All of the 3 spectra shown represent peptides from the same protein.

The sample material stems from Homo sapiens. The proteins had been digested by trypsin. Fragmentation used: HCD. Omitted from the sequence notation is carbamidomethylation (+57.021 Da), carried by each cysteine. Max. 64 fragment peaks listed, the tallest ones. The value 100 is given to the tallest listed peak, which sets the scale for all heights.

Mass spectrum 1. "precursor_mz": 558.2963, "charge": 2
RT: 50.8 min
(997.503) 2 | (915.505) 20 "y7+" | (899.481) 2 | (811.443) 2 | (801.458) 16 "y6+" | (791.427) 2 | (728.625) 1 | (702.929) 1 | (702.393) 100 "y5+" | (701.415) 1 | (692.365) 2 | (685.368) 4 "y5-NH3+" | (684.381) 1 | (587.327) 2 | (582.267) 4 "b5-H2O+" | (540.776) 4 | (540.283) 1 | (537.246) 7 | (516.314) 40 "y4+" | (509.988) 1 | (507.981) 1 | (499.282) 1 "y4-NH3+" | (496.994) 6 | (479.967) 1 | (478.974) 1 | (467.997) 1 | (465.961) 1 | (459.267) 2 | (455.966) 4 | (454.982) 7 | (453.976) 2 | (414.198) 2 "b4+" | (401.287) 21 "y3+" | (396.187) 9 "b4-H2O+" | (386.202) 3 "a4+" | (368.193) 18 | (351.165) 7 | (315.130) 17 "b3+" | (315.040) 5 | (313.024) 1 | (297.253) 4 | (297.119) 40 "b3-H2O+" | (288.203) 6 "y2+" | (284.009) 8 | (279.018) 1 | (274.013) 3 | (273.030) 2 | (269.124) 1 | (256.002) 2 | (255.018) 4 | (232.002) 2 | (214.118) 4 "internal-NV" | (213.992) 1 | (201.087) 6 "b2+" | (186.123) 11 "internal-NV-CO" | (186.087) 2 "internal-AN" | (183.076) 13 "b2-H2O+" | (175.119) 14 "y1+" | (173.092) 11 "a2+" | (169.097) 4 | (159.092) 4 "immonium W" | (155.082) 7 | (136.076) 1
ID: EANVWN(deam)LLR
Estimated confidence: near certain

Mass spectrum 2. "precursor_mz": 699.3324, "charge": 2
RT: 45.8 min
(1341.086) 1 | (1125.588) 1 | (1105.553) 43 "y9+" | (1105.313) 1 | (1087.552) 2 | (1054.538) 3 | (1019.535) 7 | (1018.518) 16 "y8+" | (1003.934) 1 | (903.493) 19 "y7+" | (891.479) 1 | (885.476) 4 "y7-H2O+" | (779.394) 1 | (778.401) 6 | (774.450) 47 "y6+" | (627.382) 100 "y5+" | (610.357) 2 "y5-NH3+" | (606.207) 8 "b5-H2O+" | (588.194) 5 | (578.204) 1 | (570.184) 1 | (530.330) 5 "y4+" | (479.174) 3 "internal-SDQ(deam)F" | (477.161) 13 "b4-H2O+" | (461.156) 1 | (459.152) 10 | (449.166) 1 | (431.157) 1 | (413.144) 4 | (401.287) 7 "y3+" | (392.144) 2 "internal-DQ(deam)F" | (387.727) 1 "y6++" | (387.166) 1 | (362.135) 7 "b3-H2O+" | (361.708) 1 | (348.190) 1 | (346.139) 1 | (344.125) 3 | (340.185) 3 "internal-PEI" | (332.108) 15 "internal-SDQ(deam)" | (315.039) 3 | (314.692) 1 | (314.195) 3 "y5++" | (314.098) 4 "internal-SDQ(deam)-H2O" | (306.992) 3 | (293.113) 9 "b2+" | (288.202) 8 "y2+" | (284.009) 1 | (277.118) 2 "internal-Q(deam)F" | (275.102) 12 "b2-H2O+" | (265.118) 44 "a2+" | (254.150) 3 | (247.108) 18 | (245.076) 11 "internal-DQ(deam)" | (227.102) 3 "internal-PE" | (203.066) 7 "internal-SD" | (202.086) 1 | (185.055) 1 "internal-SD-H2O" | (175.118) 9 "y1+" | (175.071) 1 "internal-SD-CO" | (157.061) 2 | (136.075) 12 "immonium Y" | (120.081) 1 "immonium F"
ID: EYSDQ(deam)FPEILR
Estimated confidence: near certain

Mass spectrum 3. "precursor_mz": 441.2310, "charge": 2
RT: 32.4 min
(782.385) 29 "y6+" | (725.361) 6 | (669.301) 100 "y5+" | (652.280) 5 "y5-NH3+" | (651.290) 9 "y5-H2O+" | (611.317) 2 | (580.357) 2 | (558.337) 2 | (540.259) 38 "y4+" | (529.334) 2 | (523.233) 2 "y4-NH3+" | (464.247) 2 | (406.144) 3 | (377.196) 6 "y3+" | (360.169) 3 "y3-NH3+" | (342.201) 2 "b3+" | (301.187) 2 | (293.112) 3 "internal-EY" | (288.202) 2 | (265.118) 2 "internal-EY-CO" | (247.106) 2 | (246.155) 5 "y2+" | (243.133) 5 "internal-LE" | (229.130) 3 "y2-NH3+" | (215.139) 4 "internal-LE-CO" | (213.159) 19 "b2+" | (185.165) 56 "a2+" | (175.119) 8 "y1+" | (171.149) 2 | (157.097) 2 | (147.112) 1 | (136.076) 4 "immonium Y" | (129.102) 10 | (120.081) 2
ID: VLEYMAR
Estimated confidence: near certain

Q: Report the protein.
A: Melanoma-associated antigen E2 (MAGEE2, Q8TD90).

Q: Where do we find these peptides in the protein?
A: EYSDQFPEILR (120-130), EANVWNLLR (420-428), VLEYMAR (480-486).

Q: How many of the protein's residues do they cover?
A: The covered part amounts to 27 of 523 residues (5%).